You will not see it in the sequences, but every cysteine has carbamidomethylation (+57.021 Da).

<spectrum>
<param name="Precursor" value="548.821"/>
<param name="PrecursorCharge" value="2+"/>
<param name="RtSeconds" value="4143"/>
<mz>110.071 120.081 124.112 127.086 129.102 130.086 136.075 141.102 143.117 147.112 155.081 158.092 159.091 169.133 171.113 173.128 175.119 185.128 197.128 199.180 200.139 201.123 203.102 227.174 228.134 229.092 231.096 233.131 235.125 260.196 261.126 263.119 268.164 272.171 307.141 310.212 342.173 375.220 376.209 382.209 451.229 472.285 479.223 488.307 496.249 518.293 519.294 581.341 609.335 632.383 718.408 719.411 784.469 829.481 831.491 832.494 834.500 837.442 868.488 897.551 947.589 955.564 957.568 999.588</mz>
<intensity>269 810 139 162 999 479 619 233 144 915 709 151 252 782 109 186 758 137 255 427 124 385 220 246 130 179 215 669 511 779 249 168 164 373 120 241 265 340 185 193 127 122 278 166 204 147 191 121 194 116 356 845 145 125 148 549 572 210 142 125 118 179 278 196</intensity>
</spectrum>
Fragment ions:
y1-18: 129.102
y1: 147.112
y2: 260.196
b2: 155.081
y1-17: 130.086
y3: 375.220
b5-17: 479.223
int(LNN): 342.173
b8: 837.442
b5: 496.249
y9: 999.588
b6: 609.335
b4: 382.209
y4: 488.307
b3: 268.164
a2: 127.086
y7: 829.481
a6: 581.341
Peptide: PGLNNIIDIK (prob. 99%)
Modifications: none; Monoisotopic mass: 1095.6288 Da; Matched intensity: 33%; Backbone bonds with an ion: 9 of 9; Protein's organism: Homo sapiens

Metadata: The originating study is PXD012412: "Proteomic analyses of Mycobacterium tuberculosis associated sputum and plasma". The study's record names Mycobacterium tuberculosis and Homo sapiens. Experimental condition: extract: FASP tryptic digest. Enzymatic digestion was performed using trypsin. Spectra were recorded on Q Exactive using HCD fragmentation.